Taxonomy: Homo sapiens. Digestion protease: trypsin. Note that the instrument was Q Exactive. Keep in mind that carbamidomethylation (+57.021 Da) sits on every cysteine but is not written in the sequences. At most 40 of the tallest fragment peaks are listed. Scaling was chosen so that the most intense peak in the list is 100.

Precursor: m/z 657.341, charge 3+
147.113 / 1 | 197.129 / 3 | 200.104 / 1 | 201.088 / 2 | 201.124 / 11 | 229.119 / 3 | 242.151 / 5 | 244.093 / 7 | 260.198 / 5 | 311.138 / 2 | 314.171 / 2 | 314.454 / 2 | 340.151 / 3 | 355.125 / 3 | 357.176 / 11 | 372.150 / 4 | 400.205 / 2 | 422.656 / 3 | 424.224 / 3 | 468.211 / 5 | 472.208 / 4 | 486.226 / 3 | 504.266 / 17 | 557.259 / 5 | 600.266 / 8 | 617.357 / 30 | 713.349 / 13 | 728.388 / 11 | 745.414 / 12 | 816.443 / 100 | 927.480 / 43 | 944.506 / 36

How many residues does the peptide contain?
17 residues.

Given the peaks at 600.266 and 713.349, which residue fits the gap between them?
Measured gap 113.083 versus residue mass 113.084: a match to leucine or isoleucine (L/I).

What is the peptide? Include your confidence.
#1 DLQDQIAELQAQIDELK: 0.99

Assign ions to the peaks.
816.443 = y7 | 927.480 = y8-NH3 | 944.506 = y8 | 617.357 = y5 | 504.266 = y4 | 713.349 = b6 | 745.414 = y6 | 728.388 = y6-NH3 | 201.124 = a2 | 357.176 = b3 | 600.266 = b5 | 244.093 = int QD | 242.151 = int LQ | 260.198 = y2 | 472.208 = b4 | 372.150 = int QDQ | 229.119 = b2 | 340.151 = b3-NH3 | 201.088 = int AE | 314.171 = int IAE | 200.104 = int QA | 147.113 = y1

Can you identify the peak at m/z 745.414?
m/z 745.414 = y6; the last 6 residues (QIDELK), charge 1+.